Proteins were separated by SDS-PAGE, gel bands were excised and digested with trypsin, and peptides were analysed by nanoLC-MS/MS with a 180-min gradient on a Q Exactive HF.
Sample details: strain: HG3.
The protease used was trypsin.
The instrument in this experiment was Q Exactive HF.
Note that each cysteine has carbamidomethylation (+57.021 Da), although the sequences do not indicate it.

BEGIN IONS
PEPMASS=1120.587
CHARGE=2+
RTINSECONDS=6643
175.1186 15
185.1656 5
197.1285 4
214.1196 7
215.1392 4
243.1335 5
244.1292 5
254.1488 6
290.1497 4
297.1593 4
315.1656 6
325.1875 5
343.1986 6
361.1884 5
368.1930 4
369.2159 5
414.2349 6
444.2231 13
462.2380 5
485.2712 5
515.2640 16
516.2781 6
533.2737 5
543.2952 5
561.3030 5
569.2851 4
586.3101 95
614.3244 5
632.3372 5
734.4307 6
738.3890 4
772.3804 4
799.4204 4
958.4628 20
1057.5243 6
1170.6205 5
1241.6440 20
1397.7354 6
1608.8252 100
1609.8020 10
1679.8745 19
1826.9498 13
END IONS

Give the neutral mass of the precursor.
The value is 2239.159 Da, the product of (m/z − 1.00728) and 2.

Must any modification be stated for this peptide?
No, none to report.

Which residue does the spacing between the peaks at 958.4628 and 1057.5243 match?
The distance between the peaks is 99.0615, which fits the residue mass of valine (V), 99.0684.

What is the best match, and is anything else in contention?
{"VTAAAFAPNGVALVWADPWQR": "99%"}

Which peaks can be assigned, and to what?
- 175.1186: y1
- 214.1196: int(AAA)
- 244.1292: int(TAA)
- 254.1488: b3-18
- 290.1497: int(AAF)
- 315.1656: int(TAAA)
- 325.1875: b4-18
- 343.1986: b4
- 361.1884: int(AAAF)
- 368.1930: int(PNGV)
- 414.2349: b5
- 543.2952: b6-18
- 561.3030: b6
- 569.2851: y4-17
- 586.3101: y4
- 614.3244: b7-18
- 632.3372: b7
- 772.3804: y6
- 958.4628: y7
- 1057.5243: y8
- 1170.6205: y9
- 1241.6440: y10
- 1397.7354: y12
- 1608.8252: y14
- 1679.8745: y15
- 1826.9498: y16

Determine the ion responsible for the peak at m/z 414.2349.
m/z 414.2349 is due to b5, that is, the first 5 residues (VTAAA), charge 1+.

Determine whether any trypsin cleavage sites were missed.
None.